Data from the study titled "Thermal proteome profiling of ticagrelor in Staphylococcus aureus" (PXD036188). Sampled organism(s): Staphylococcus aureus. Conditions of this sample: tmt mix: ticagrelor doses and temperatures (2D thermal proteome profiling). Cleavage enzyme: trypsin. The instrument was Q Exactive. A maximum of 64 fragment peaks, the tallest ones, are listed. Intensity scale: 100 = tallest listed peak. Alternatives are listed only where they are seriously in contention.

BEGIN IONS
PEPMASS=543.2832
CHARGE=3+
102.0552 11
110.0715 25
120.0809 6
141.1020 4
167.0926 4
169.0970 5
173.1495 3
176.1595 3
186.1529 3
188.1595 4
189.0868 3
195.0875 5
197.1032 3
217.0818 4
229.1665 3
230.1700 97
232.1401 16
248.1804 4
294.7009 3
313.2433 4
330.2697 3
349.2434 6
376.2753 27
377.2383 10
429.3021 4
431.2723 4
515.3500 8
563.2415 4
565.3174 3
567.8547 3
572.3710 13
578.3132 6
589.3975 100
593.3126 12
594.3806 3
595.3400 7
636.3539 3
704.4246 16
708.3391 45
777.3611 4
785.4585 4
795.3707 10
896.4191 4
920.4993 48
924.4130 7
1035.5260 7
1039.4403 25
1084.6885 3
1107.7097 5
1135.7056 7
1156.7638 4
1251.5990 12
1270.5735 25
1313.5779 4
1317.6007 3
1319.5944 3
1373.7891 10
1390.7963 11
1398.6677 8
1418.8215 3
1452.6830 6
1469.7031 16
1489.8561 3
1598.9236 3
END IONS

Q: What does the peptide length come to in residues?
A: Peptide length = 10 residues.

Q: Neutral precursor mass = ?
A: By the relation M = (m/z − 1.00728) × 3, M is 1626.828 Da.

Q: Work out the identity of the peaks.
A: 589.3975 (y3) | 230.1700 (whole tag) | 920.4993 (y6) | 708.3391 (b4) | 376.2753 (y1) | 1039.4403 (b7) | 704.4246 (y4) | 572.3710 (y3-NH3) | 593.3126 (b3) | 1251.5990 (y9) | 102.0552 (imm E) | 795.3707 (b5) | 377.2383 (b1) | 515.3500 (y2-NH3) | 1035.5260 (y7) | 924.4130 (b6) | 349.2434 (a1) | 120.0809 (imm F) | 777.3611 (b5-H2O) | 896.4191 (a6) | 217.0818 (int(SE)) | 565.3174 (a3) | 189.0868 (int(SE-CO))

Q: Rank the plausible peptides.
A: [TMT6plex]-FSEDSEDGRK[TMT6plex] (99%)

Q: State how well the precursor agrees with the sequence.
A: Since the calculated m/z is 543.2824, the error works out to +1.4 ppm.

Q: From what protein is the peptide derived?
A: Phage protein (CNH36_01740, A0A145MQ35), residues 36 to 45.